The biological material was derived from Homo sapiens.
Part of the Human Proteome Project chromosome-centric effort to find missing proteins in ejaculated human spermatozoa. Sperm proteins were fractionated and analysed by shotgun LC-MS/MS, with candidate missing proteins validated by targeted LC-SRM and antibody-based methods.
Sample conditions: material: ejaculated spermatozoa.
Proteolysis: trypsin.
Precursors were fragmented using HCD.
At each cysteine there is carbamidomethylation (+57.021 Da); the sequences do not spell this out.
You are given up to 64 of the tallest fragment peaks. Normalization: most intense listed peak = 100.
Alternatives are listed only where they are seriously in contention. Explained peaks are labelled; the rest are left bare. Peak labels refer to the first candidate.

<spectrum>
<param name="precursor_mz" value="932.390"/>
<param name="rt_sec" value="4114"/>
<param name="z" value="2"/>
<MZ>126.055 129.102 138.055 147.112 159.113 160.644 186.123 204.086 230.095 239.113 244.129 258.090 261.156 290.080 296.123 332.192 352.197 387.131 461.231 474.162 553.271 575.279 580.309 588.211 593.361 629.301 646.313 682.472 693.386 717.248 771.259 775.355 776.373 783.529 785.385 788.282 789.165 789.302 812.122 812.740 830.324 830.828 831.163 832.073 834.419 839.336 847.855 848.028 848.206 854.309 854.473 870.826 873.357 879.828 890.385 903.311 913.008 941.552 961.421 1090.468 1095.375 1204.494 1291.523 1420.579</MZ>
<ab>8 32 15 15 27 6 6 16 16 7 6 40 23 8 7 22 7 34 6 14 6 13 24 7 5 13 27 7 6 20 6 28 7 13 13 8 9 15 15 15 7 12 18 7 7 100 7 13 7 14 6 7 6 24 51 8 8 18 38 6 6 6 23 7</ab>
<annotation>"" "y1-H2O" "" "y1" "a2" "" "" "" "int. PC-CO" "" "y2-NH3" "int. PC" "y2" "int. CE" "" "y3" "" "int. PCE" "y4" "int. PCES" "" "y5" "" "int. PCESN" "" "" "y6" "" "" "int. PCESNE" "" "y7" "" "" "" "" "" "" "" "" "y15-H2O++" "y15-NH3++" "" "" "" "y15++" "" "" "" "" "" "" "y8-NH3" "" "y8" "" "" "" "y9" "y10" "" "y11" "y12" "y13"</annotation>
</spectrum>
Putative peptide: SVPCESNEAN(+0.98)EANEANK
Conf.: high, 99%
PTMs: deamidation on N10
Chemical formula: C72H114N22O34S
Calculated monoisotopic mass: 1862.7589 Da
Intensity explained: 61%
Taxon: Homo sapiens